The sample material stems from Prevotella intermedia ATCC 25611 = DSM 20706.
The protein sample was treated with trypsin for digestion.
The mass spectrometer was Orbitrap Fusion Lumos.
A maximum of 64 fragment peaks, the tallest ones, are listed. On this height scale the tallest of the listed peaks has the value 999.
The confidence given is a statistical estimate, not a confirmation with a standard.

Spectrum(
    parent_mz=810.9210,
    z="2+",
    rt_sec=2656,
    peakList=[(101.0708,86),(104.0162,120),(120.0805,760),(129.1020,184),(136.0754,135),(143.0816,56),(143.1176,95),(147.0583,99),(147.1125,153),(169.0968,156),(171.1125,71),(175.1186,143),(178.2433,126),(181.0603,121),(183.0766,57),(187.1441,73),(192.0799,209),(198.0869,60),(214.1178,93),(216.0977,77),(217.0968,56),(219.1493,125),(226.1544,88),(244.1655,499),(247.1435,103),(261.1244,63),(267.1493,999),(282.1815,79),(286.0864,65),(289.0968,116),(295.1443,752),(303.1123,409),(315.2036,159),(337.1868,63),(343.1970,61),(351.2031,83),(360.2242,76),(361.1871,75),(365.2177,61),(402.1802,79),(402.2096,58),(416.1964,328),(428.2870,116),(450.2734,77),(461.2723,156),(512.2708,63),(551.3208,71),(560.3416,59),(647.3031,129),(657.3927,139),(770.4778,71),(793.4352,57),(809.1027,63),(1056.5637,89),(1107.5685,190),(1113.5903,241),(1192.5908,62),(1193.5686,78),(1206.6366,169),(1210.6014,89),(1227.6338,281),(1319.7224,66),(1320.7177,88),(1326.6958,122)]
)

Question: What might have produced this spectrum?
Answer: FFVNGGNDLTQLAPK
Confidence: secure

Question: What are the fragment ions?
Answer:
267.1493  a2
120.0805  immonium F
295.1443  b2
244.1655  y2
1227.6338  y12
1113.5903  y11
129.1020  y1-H2O
315.2036  y3
169.0968  AP internal
147.1125  y1
657.3927  y6
219.1493  FV-CO internal
1326.6958  y13
428.2870  y4
247.1435  FV internal
214.1178  VN internal
1210.6014  y12-NH3
1056.5637  y10
226.1544  y2-H2O
101.0708  immonium Q
282.1815  LAP internal
1193.5686  b11
361.1871  FVN internal
770.4778  y7
343.1970  LTQ internal

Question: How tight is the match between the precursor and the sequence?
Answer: The mass error is -2.0 ppm, as the calculated m/z is 810.9227.

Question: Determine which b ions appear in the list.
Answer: b2 and b11.